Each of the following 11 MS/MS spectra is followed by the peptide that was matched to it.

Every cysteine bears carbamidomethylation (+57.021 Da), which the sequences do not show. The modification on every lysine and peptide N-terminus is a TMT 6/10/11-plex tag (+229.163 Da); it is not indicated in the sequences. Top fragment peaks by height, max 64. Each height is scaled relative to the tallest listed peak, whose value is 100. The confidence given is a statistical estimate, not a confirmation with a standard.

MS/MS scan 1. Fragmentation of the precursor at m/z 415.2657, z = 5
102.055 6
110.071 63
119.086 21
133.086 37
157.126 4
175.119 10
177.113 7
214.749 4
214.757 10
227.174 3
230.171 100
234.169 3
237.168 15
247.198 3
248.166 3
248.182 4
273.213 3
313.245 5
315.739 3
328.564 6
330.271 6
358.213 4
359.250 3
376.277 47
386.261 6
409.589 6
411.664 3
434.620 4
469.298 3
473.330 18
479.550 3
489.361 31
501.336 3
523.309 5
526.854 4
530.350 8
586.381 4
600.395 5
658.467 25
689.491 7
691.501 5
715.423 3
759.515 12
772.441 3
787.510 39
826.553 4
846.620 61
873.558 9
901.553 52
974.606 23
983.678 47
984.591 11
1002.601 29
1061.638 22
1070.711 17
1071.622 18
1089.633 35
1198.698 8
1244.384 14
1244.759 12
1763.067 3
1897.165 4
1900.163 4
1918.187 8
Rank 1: AKENTSHKIK (secure)
Peak labels: 102.055 is imm(E) | 110.071 is imm(H) | 230.171 is intact tag | 273.213 is a1 | 328.564 is y4^3 | 359.250 is y1-NH3 | 376.277 is y1 | 411.664 is precursor-H2O^5 | 489.361 is y2 | 526.854 is y5-H2O^2 | 586.381 is y6^2 | 658.467 is b2 | 759.515 is a3 | 787.510 is b3 | 846.620 is y3 | 873.558 is a4 | 901.553 is b4 | 974.606 is a5 | 983.678 is y4 | 984.591 is b5-H2O | 1002.601 is b5 | 1061.638 is a6 | 1070.711 is y5 | 1071.622 is b6-H2O | 1089.633 is b6

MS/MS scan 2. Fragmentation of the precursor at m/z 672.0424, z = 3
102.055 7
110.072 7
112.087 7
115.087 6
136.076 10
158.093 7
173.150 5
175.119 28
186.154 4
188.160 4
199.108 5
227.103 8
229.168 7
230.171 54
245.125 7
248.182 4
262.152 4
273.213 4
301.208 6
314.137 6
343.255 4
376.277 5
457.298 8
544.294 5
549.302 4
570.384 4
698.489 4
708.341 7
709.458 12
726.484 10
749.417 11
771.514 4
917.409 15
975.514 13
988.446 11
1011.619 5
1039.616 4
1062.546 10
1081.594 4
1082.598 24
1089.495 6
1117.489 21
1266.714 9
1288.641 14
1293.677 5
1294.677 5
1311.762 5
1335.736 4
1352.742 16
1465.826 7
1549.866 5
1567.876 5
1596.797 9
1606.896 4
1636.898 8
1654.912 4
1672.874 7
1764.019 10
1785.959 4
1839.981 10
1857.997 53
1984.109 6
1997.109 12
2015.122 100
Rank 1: LGGLRPESPESLTSVSR (secure)
Peak labels: 102.055 is imm(E) | 112.087 is imm(R-NH3) | 158.093 is y1-NH3 | 175.119 is y1 | 230.171 is intact tag | 245.125 is y2-NH3 | 262.152 is y2 | 314.137 is int PES | 343.255 is b1 | 457.298 is b3 | 549.302 is y5 | 570.384 is b4 | 698.489 is a5 | 709.458 is b5-NH3 | 726.484 is b5 | 749.417 is y7 | 975.514 is y9 | 1011.619 is a8 | 1039.616 is b8 | 1062.546 is y10 | 1288.641 is y12 | 1352.742 is b11 | 1465.826 is b12

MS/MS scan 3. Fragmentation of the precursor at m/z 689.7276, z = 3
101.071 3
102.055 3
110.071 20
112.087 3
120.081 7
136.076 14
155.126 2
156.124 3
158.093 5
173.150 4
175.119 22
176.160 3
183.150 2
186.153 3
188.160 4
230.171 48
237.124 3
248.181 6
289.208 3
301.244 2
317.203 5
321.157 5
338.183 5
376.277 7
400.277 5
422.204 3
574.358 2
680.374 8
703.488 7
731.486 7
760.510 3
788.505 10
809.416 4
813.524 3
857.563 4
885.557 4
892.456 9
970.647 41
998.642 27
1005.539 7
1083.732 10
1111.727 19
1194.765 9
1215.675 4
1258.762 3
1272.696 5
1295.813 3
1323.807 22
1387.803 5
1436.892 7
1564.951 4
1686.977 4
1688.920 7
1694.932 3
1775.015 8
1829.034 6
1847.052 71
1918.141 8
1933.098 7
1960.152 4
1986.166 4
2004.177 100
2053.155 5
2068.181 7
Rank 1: SGKGPILM[Oxidation]ELQTYR (secure)
Peak labels: 101.071 is imm(Q) | 102.055 is imm(E) | 112.087 is imm(R-NH3) | 136.076 is imm(Y) | 158.093 is y1-NH3 | 175.119 is y1 | 230.171 is intact tag | 289.208 is a1 | 317.203 is b1 | 321.157 is y2-NH3 | 338.183 is y2 | 422.204 is y3-NH3 | 680.374 is y5 | 703.488 is a3 | 731.486 is b3 | 760.510 is a4 | 788.505 is b4 | 809.416 is y6 | 857.563 is a5 | 885.557 is b5 | 892.456 is y7-CH4SO | 970.647 is a6 | 998.642 is b6 | 1005.539 is y8-CH4SO | 1083.732 is a7 | 1111.727 is b7 | 1194.765 is b8-CH4SO | 1215.675 is y10-CH4SO | 1258.762 is b8 | 1272.696 is y11-CH4SO | 1323.807 is b9-CH4SO | 1387.803 is b9 | 1436.892 is b10-CH4SO | 1564.951 is b11-CH4SO | 1686.977 is y13-CH4SO

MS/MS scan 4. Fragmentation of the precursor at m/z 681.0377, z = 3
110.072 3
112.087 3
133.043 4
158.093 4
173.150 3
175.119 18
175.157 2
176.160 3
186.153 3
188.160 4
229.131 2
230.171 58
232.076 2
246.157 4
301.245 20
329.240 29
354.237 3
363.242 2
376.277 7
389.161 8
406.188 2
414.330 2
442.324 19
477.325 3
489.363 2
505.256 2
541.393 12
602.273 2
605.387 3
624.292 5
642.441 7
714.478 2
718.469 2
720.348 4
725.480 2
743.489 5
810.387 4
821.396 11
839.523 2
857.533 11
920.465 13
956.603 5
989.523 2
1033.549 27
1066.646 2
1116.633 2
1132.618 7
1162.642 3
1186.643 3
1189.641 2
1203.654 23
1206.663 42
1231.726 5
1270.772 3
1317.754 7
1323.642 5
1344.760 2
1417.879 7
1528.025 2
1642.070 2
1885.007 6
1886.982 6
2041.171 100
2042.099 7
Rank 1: SNYSELREDIQTK (probable)
Peak labels: 112.087 is imm(R-NH3) | 230.171 is intact tag | 376.277 is y1 | 477.325 is y2 | 605.387 is y3 | 718.469 is y4 | 810.387 is b5 | 1231.726 is y8 | 1323.642 is b9

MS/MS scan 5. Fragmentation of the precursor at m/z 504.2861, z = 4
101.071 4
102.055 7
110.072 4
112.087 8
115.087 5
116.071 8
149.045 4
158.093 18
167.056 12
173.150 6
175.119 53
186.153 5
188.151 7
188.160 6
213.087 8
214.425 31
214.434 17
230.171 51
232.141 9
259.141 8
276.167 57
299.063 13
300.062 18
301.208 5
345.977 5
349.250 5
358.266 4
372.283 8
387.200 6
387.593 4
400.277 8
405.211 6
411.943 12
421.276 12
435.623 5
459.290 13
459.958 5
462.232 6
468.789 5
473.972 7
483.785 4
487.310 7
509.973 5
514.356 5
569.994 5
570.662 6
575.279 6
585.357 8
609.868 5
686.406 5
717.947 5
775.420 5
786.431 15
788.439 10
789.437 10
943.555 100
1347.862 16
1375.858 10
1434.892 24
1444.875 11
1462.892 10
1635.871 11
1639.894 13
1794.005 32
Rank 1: KKESTNSM[Oxidation]ETR (secure)
Peak labels: 102.055 is imm(E) | 112.087 is imm(R-NH3) | 158.093 is y1-NH3 | 175.119 is y1 | 230.171 is intact tag | 259.141 is y2-NH3 | 276.167 is y2 | 387.200 is y3-H2O | 387.593 is b4^3 | 405.211 is y3 | 421.276 is b5^3 | 459.290 is b6^3 | 575.279 is y5-CH4SO | 1347.862 is a6 | 1375.858 is b6 | 1434.892 is a7 | 1444.875 is b7-H2O | 1462.892 is b7

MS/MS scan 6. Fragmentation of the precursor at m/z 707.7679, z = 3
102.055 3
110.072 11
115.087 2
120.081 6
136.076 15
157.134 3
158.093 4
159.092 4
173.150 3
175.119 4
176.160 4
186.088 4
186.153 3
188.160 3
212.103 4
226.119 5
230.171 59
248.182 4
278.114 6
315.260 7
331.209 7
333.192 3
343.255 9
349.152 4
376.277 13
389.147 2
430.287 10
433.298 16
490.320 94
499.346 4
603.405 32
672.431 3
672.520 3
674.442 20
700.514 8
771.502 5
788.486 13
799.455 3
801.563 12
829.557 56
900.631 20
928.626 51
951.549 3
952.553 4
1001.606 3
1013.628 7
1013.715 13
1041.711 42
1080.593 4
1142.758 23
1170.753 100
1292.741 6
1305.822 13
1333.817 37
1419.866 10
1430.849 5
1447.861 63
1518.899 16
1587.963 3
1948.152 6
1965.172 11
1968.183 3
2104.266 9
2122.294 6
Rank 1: LKEVLEYNAIGGK (secure)
Peak labels: 102.055 is imm(E) | 136.076 is imm(Y) | 158.093 is int NA-CO | 186.088 is int NA | 230.171 is intact tag | 278.114 is int YN | 315.260 is a1 | 343.255 is b1 | 349.152 is int YNA | 376.277 is y1 | 433.298 is y2 | 490.320 is y3 | 603.405 is y4 | 672.520 is a2 | 674.442 is y5 | 700.514 is b2 | 788.486 is y6 | 801.563 is a3 | 829.557 is b3 | 900.631 is a4 | 928.626 is b4 | 951.549 is y7 | 1013.715 is a5 | 1041.711 is b5 | 1080.593 is y8 | 1142.758 is a6 | 1170.753 is b6 | 1292.741 is y10 | 1305.822 is a7 | 1333.817 is b7 | 1419.866 is a8 | 1447.861 is b8 | 1518.899 is b9

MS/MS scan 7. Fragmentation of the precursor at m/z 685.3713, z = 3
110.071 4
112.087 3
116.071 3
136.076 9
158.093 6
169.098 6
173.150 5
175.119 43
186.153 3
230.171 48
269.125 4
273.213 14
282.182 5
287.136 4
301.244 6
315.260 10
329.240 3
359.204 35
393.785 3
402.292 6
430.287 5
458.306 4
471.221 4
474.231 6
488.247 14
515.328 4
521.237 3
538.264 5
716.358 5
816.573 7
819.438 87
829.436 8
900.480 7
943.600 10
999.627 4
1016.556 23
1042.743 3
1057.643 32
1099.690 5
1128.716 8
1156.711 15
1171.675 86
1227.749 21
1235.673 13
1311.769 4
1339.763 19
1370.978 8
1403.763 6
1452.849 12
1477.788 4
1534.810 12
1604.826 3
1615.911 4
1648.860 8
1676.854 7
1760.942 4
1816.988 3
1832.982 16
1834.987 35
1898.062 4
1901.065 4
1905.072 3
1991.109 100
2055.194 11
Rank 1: LSM[Oxidation]KEGDPAIYAER (probable)
Peak labels: 112.087 is imm(R-NH3) | 136.076 is imm(Y) | 158.093 is y1-NH3 | 175.119 is y1 | 230.171 is intact tag | 282.182 is int PAI | 287.136 is y2-NH3 | 315.260 is a1 | 402.292 is a2 | 430.287 is b2 | 521.237 is y4-NH3 | 538.264 is y4 | 819.438 is y7 | 999.627 is b5-CH4SO | 1171.675 is b7-CH4SO | 1235.673 is b7 | 1339.763 is b9-CH4SO | 1403.763 is b9 | 1452.849 is b10-CH4SO | 1477.788 is y11 | 1615.911 is b11-CH4SO

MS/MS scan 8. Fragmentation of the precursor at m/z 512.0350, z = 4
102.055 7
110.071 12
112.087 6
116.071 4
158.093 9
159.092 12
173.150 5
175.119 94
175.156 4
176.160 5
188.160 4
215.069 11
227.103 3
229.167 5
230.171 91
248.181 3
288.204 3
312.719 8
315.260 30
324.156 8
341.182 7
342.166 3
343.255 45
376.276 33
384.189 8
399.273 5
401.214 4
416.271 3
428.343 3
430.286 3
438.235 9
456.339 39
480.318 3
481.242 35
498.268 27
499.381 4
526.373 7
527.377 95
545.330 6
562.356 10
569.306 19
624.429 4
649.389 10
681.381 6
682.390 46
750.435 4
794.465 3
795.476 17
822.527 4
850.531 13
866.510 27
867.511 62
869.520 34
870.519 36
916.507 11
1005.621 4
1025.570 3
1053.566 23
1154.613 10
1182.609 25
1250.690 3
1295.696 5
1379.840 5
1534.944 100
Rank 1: VSAGTDRHELTSWK (probable)
Peak labels: 102.055 is imm(E) | 110.071 is imm(H) | 112.087 is imm(R-NH3) | 159.092 is imm(W) | 230.171 is intact tag | 376.276 is y1 | 416.271 is b2 | 545.330 is y2-NH3 | 562.356 is y2 | 649.389 is y3 | 750.435 is y4 | 916.507 is b7 | 1025.570 is a8 | 1053.566 is b8 | 1154.613 is a9 | 1182.609 is b9 | 1295.696 is b10

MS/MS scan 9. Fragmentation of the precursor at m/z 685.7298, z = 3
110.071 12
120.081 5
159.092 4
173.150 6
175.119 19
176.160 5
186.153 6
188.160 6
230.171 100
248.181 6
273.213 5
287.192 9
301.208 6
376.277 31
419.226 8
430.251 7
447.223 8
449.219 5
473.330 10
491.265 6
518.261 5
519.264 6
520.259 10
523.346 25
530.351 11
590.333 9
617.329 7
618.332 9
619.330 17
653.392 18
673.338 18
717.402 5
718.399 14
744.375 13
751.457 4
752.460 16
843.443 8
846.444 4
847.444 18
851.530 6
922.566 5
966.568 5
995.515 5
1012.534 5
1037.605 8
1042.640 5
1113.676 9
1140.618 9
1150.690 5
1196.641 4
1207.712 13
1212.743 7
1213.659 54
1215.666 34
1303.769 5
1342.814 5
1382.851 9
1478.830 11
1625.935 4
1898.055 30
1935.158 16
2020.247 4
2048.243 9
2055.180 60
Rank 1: AEAGDAVVAKPGVWAR (probable)
Peak labels: 159.092 is imm(W) | 175.119 is y1 | 230.171 is intact tag | 273.213 is a1 | 301.208 is b1 | 430.251 is b2 | 673.338 is b5 | 744.375 is b6 | 843.443 is b7 | 1042.640 is y7 | 1113.676 is y8 | 1212.743 is y9 | 1382.851 is y11 | 1625.935 is y14 | 2055.180 is precursor

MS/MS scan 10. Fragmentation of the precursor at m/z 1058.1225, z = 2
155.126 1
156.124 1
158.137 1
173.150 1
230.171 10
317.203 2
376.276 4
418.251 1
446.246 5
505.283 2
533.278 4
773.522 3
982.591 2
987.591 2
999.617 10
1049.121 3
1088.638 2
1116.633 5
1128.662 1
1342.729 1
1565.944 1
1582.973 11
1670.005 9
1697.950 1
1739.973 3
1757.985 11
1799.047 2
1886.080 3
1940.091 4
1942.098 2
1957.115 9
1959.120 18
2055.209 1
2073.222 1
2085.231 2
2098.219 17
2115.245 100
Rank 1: SESPKEPEQLRK (secure)
Peak labels: 230.171 is intact tag | 317.203 is b1 | 376.276 is y1 | 418.251 is a2 | 446.246 is b2 | 505.283 is a3 | 533.278 is b3 | 773.522 is y4 | 982.591 is y6-NH3 | 987.591 is b5 | 999.617 is y6 | 1049.121 is precursor-H2O^2 | 1088.638 is a6 | 1116.633 is b6 | 1128.662 is y7 | 1342.729 is b8 | 1565.944 is y9-NH3 | 1582.973 is y9 | 1670.005 is y10 | 1739.973 is b11 | 1799.047 is y11 | 2115.245 is precursor

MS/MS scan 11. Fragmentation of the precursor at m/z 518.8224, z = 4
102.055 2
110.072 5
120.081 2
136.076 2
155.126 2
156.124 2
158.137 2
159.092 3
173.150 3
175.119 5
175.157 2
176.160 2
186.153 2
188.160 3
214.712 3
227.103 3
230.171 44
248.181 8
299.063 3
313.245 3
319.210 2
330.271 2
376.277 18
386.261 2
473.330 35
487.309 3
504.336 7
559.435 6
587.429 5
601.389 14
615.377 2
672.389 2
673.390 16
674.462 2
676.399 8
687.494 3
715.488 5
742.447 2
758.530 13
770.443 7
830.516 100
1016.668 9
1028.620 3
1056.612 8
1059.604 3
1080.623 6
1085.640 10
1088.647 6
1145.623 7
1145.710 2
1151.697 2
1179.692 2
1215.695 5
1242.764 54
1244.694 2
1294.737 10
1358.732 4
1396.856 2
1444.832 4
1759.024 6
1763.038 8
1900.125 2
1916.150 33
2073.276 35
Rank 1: KQDPEWKPK (secure)
Peak labels: 102.055 is imm(E) | 159.092 is imm(W) | 227.103 is int PE | 230.171 is intact tag | 376.277 is y1 | 473.330 is y2 | 559.435 is a1 | 587.429 is b1 | 673.390 is int EWK | 687.494 is a2 | 715.488 is b2 | 770.443 is int PEWK | 830.516 is b3 | 1016.668 is y4 | 1028.620 is a5 | 1056.612 is b5 | 1145.710 is y5 | 1242.764 is y6

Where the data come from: The specimen is from Homo sapiens. Enzymatic digestion was performed using trypsin. MS used: Q Exactive HF-X. Fragment peaks have been charge-reduced to 1+ wherever their charge could be determined.